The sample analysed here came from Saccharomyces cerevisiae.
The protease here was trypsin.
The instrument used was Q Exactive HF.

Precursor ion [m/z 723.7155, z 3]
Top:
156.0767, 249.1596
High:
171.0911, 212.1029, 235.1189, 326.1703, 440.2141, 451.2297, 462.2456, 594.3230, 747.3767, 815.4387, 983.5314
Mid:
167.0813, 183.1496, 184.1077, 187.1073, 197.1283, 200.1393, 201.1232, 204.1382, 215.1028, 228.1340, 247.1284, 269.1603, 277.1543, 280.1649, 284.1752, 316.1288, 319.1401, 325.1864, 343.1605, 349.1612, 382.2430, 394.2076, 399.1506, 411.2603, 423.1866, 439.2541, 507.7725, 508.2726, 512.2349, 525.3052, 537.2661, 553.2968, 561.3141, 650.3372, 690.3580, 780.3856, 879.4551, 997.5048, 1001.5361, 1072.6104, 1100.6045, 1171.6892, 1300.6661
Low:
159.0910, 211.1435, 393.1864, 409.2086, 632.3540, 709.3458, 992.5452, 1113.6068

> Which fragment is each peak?
156.0767 = y1, 269.1603 = y2, 382.2430 = y3, 594.3230 = y5, 709.3458 = y6, 780.3856 = y7, 879.4551 = y8, 992.5452 = y9, 277.1543 = b2, 249.1596 = a2, 325.1864 = int LPN, 326.1703 = int DLP, 343.1605 = int NID, 349.1612 = int PHN, 399.1506 = int ADPD, 439.2541 = int IDLP, 440.2141 = int PNID, 462.2456 = int LPHN, 553.2968 = int PNIDL, 561.3141 = int PHNLV, 632.3540 = int PHNLVA

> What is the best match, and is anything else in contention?
YLPNIDLPHNLVADPDLLH
Conf.: 0.99
Could also be: none in contention